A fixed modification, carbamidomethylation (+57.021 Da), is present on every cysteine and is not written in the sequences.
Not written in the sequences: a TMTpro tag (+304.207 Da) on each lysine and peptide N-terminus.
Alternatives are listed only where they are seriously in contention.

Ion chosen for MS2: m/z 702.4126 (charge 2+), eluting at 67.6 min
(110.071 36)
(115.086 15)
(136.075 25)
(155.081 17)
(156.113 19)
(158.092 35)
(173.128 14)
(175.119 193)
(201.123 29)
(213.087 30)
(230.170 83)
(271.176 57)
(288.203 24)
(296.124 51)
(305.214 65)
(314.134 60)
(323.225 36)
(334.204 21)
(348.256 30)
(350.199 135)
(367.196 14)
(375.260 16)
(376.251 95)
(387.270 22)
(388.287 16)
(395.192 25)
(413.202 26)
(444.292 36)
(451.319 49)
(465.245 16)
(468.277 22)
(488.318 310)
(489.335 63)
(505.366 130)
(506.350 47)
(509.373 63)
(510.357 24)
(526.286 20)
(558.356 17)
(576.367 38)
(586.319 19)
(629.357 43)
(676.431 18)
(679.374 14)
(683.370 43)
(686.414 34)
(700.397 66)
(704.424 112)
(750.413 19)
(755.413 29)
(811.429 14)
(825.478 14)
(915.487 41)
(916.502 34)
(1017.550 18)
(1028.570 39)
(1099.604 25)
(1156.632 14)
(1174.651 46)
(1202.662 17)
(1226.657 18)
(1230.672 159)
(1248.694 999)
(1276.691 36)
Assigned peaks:
- 158.09: y1-NH3
- 175.12: y1
- 271.18: y2-NH3
- 288.20: y2
- 296.12: internal PDT-H2O
- 305.21: whole tag
- 314.13: internal PDT
- 348.26: a1
- 376.25: b1
- 387.27: y3
- 413.20: internal PDTV
- 488.32: y4
- 489.34: b2
- 526.29: internal PDTVL
- 558.36: b3-H2O
- 576.37: b3
- 586.32: y5-NH3
- 676.43: a4
- 683.37: y6-NH3
- 686.41: b4-H2O
- 700.40: y6
- 704.42: b4
- 811.43: y7-NH3
- 915.49: y8
- 916.50: b6
- 1017.55: b7
- 1028.57: y9
Leading candidate: ALSQPDTVLR (high, 99%)
Chemical formula: C55[13C]7H107N15[15N]2O19
Theoretical neutral mass: 1402.8105 Da
Precursor error: +0.1 ppm
Share of listed intensity explained: 40%
Backbone bonds with an ion: 8 of 9
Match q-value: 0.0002
Order taken from the database: P5-D6

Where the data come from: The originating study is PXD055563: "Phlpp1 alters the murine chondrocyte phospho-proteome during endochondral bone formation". This one is from Mus musculus. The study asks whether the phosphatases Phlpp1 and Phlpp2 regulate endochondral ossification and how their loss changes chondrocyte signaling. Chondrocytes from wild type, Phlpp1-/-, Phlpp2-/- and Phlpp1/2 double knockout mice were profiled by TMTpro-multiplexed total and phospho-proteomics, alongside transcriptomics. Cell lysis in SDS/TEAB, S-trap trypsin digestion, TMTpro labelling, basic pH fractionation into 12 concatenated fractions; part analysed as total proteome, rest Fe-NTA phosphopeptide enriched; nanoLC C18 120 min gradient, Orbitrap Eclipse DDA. Sample details: material: chondrocytes; extract: total protein (unenriched); fraction: 03. Proteins were cut into peptides with trypsin.